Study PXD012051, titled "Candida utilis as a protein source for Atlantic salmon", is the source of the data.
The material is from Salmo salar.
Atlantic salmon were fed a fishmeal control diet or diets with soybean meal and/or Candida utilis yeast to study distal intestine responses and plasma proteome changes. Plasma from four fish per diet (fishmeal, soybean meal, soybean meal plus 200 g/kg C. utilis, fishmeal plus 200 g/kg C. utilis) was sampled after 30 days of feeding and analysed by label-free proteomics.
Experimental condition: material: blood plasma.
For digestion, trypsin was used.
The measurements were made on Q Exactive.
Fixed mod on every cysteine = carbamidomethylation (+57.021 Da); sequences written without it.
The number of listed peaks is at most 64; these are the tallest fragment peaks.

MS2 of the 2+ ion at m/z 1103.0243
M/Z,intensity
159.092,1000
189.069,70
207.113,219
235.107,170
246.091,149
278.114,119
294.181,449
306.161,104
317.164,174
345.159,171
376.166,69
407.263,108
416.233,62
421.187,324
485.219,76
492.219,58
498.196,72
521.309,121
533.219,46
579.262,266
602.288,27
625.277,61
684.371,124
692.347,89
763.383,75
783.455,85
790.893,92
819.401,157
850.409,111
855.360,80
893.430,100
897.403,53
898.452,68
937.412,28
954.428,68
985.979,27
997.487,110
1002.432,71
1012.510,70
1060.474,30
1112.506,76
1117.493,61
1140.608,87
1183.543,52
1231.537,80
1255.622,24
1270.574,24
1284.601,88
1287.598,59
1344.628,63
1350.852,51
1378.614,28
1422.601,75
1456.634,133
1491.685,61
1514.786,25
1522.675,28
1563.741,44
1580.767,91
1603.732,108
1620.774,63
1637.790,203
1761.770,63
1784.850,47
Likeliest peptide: SFWFGPNNDKNDVYNIFK
Reliability: near certain
Alternative assignments: none
Chemical formula: C104H141N25O29
Error: +0.6 ppm
Matched intensity: 53%
Backbone bonds with an ion: 12 of 17
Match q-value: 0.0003
From protein: Alpha-2-macroglobulin isoform X1 (LOC106612540, A0ABM3FAX4)
Residues: 686-703
Taxon: Salmo salar
Measured neutral mass: 2204.034 Da
Stretches of unproven order: S1-F2, P6-N8, N11-D12, F17-K18
Explained peaks: immonium W 159.092 | y2 294.181 | b3 421.187 | a2 207.113 | y14 1637.790 | b2 235.107 | y14++ 819.401 | y5 684.371 | y4 521.309 | YN internal 278.114 | y3 407.263 | y13++ 790.893 | y13 1580.767 | y9 1140.608 | b12 1422.601 | y8 1012.510 | y14-NH3 1620.774 | b5 625.277 | y15 1784.850 | y13-NH3 1563.741 | y16++ 985.979 | y10 1255.622
Likely also present: GMGVVSAFGDTADFSAISEDTK/2 at m/z 1103.00, with b2 189.069 | b3 246.091 | b4 345.159 | y5 579.262 | y6 692.347 | y7 763.383 | y8 850.409 | y9 997.487 | y10 1112.506 | y11 1183.543 | y12 1284.601 | y14 1456.634 | y17 1761.770